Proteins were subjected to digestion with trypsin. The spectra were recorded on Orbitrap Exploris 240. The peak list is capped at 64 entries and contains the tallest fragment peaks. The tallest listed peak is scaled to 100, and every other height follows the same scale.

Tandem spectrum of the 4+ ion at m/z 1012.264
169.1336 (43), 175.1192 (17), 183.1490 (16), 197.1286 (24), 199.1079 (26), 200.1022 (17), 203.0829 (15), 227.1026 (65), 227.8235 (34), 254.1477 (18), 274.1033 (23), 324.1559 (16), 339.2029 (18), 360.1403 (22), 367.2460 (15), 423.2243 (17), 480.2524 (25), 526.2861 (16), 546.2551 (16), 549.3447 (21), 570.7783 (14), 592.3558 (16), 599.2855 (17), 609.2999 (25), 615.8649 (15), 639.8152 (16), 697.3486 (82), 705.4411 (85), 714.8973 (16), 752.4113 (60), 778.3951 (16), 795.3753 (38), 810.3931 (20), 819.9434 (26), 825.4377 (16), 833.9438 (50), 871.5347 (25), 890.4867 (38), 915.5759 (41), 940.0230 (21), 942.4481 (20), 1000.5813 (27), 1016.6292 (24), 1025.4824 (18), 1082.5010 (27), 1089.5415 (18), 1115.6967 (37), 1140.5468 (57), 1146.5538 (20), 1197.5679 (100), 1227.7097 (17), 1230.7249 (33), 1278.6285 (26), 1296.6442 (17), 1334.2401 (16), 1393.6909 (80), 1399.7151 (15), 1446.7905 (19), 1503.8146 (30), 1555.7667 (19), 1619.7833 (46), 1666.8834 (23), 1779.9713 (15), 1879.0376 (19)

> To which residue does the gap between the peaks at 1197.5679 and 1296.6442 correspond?
The spacing comes out at 99.0763. That corresponds to valine (V), residue mass 99.0684.

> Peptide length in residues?
36 residues long.

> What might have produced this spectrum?
RPLPQLPITVDSEGYLVAQSDFPEPVGPTFWEINHP [0.99]

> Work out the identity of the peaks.
m/z 1197.5679: y10
m/z 705.4411: b6
m/z 697.3486: y12^2
m/z 1393.6909: y12
m/z 227.1026: int. PE
m/z 752.4113: b14^2
m/z 1140.5468: y9
m/z 833.9438: b15^2
m/z 1619.7833: y14
m/z 169.1336: int. PV-28
m/z 915.5759: b8
m/z 890.4867: b16^2
m/z 795.3753: y6
m/z 1115.6967: b10
m/z 1230.7249: b11
m/z 1503.8146: b14
m/z 199.1079: int. PT
m/z 1278.6285: y11-18
m/z 609.2999: y5
m/z 480.2524: y4
m/z 197.1286: int. PV
m/z 1016.6292: b9
m/z 1666.8834: b15
m/z 549.3447: b10-18^2
m/z 940.0230: b17^2
m/z 810.3931: y14^2
m/z 942.4481: y7
m/z 1879.0376: b17
m/z 1446.7905: b13
m/z 254.1477: int. PVG
m/z 1025.4824: y8-18
m/z 339.2029: int. LPQ
m/z 1296.6442: y11
m/z 599.2855: y10^2
m/z 175.1192: b3-18^2
m/z 423.2243: int. PEPV
m/z 200.1022: int. AQ
m/z 825.4377: b15-17^2
m/z 526.2861: int. PITVD
m/z 639.8152: y11-18^2
m/z 324.1559: int. PEP
m/z 714.8973: b13-18^2
m/z 592.3558: b5
m/z 1779.9713: b16
m/z 367.2460: b3
m/z 615.8649: b11^2
m/z 570.7783: y9^2
Further peaks fit a co-eluting peptide: SADMDPFQVAAAGGHKDVLPAVPGYLDVNLEGLQATLLR/4 at m/z 1013.03, with b3 274.1033, y8 871.5347, y9 1000.5813, y11 1227.7097